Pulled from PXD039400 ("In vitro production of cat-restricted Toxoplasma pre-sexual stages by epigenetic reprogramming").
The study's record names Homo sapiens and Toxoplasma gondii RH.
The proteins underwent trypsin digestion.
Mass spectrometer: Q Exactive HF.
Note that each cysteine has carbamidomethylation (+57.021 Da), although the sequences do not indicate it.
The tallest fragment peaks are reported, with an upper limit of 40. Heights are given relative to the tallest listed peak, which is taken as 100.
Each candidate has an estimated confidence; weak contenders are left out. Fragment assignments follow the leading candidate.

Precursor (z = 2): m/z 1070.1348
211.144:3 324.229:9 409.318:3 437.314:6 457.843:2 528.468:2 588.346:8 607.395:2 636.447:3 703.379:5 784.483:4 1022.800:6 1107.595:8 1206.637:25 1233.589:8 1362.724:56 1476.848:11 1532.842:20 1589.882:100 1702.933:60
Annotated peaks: y5 = 588.346; y6 = 703.379; y9 = 1107.595; y10 = 1206.637; y12 = 1362.724; y14 = 1532.842; y15 = 1589.882; y16 = 1702.933; b2 = 211.144; b3 = 324.229; b4 = 437.314; a4 = 409.318
Best candidate: LPLLLGGIGVVQYIDSVVQR - 99%
Formula: C99H167N25O27
Precursor mass error: +4.1 ppm
Matched intensity: 89%
Bonds covered: 10 of 19
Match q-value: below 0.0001
Organism: Toxoplasma gondii